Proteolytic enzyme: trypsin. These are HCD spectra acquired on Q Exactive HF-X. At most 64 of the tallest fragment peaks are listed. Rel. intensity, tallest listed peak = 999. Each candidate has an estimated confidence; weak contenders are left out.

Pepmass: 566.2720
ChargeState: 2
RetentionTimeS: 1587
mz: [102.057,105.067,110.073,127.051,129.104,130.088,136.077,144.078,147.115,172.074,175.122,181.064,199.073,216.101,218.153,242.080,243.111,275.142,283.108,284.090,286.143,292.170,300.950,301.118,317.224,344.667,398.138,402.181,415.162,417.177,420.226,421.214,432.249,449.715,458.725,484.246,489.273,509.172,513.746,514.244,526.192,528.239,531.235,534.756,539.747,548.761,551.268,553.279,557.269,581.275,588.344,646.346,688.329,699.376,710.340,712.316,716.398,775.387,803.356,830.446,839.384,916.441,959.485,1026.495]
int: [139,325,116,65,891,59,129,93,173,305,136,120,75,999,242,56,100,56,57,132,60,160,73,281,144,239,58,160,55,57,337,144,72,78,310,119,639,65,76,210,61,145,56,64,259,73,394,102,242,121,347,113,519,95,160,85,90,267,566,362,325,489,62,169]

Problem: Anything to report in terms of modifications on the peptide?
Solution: No reportable modification.

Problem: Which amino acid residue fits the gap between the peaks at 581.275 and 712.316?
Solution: The gap is 131.041, which matches methionine (M), residue mass 131.040.

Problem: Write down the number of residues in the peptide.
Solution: 10 residues long.

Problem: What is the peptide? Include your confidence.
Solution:
1) SQLDHMSASR [99%]

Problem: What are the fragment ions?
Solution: 216.101 b2, 803.356 y7, 688.329 y6, 916.441 y8, 551.268 y5, 420.226 y4, 458.725 y8^2, 557.269 prec-H2O^2, 344.667 y6^2, 514.244 y9-NH3^2, 1026.495 y9-H2O, 402.181 y7^2, 175.122 y1, 581.275 b5, 110.073 imm(H), 553.279 a5, 712.316 b6, 449.715 y8-H2O^2, 513.746 y9-H2O^2, 199.073 b2-NH3
Probable second peptide in the scan: NGENQVGDVAK, 2+, precursor 565.78. Ions: 147.115 y1, 172.074 b2, 218.153 y2, 301.118 b3, 317.224 y3, 415.162 b4, 432.249 y4, 489.273 y5, 588.344 y6, 716.398 y7, 830.446 y8, 959.485 y9